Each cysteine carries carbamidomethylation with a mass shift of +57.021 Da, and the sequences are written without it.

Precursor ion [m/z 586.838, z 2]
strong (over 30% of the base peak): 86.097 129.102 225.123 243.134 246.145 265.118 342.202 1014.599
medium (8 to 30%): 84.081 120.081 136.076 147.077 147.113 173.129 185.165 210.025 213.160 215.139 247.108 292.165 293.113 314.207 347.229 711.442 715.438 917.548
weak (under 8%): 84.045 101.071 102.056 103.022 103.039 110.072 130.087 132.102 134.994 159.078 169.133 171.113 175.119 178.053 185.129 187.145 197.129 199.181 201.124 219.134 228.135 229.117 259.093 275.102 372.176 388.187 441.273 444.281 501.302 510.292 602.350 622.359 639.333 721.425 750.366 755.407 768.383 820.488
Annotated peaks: y1 147.113, y5 622.359, y6 721.425, y7 820.488, y8 917.548, y9 1014.599, b2 159.078, y1-H2O 129.102, y1-NH3 130.087, a3 228.135, immonium Q-NH3 84.045, immonium K-NH3 84.081, immonium L/I 86.097, immonium Q 101.071, immonium Y 136.076
Best match: ASPPVVYAQLK
Chance of being right: 0.99
Also possible: none in contention
Formula: C55H89N13O15 | Calculated monoisotopic mass: 1171.6601 Da | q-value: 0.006 | From protein: Serine/threonine-protein kinase TOR2 (TOR2, P32600) | Protein positions: 1649-1659 | Observed mass: 1171.661 Da | Stretches of unproven order: A1-S2, Y7-L10

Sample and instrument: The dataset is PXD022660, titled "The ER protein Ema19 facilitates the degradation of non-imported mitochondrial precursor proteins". Species listed for the study: Chlamydomonas reinhardtii and Saccharomyces cerevisiae. Yeast grown in full glucose medium, glass-bead lysis, GFP-Trap pull-down, on-bead trypsin digest, C18 stage tips; 30 cm C18 column, 90 min gradient, Q Exactive HF, data-dependent top15 HCD. Sample conditions: material: cell lysate; medium: full medium with 2% glucose; extract: GFP-Trap co-immunoprecipitation, on-bead tryptic digest. Proteolysis: trypsin. Which instrument? Q Exactive HF. The peak lists were processed by MaxQuant, which moves fragments of known charge to their 1+ m/z.